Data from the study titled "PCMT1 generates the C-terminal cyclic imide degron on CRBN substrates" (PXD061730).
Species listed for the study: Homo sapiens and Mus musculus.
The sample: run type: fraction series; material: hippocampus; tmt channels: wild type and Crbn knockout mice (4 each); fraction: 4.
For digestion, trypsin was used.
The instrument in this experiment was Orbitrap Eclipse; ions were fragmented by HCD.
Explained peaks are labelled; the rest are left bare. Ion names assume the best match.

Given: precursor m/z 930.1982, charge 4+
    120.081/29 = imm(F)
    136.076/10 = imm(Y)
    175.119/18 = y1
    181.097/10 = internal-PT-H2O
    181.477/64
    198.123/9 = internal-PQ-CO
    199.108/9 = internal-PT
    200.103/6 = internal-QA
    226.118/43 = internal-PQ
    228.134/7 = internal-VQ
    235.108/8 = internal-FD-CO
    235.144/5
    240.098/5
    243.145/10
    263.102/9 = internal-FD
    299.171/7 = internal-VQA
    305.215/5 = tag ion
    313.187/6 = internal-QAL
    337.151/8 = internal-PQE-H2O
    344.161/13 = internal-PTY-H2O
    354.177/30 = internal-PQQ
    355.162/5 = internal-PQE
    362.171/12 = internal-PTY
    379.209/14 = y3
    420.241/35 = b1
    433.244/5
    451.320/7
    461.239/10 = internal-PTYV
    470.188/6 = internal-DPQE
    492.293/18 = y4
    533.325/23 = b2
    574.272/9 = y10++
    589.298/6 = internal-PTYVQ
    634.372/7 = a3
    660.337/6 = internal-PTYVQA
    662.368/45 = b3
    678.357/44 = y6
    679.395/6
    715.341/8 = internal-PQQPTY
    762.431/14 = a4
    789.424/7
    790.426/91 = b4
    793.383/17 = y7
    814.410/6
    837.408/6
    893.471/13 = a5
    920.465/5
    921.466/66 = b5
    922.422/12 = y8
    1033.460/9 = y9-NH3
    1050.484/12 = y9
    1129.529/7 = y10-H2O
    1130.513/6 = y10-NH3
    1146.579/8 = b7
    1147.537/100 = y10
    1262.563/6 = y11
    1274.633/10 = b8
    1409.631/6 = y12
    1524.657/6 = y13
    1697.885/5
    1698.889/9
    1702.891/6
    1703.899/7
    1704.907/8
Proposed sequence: [+304.2071]-DIEQMPQQPTYVQALFDFDPQEDGELGFR
ID confidence: almost certain
Formula: C160[13C]7H246N38[15N]2O54S; Monoisotopic mass: 3716.7629 Da; Precursor error: +0.2 ppm; Share of listed intensity explained: 84%; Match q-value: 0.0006; Protein: Growth factor receptor-bound protein 2 (Grb2, Q60631); Residues: 150-178; Protein's organism: Mus musculus; Observed mass: 3716.764 Da; Order taken from the database: P6-Q7, P9-F16, G24-E25, G27-F28